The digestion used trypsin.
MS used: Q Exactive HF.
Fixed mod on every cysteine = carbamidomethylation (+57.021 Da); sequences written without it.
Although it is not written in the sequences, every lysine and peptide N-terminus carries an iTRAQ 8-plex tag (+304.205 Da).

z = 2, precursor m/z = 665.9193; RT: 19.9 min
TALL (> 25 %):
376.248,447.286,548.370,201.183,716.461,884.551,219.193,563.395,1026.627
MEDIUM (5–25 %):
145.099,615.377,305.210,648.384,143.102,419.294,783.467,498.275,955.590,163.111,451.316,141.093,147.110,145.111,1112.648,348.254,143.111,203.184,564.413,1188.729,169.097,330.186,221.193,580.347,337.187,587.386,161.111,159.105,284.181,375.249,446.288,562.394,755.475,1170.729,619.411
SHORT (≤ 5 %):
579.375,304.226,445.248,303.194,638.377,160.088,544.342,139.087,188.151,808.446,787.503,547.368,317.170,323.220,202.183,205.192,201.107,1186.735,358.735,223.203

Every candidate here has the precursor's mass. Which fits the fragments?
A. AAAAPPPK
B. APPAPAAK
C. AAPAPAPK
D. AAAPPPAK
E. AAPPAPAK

Choice C, AAPAPAPK.

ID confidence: 0.99
Peak annotations:
  169.097 int(AP)
  305.210 whole tag
  337.187 int(APAP)
  348.254 a1
  358.735 y4^2
  376.248 b1
  419.294 a2
  447.286 b2
  451.316 y1
  544.342 b3
  548.370 y2
  587.386 a4
  615.377 b4
  619.411 y3
  716.461 y4
  755.475 a6
  783.467 b6
  787.503 y5
  884.551 y6
  955.590 y7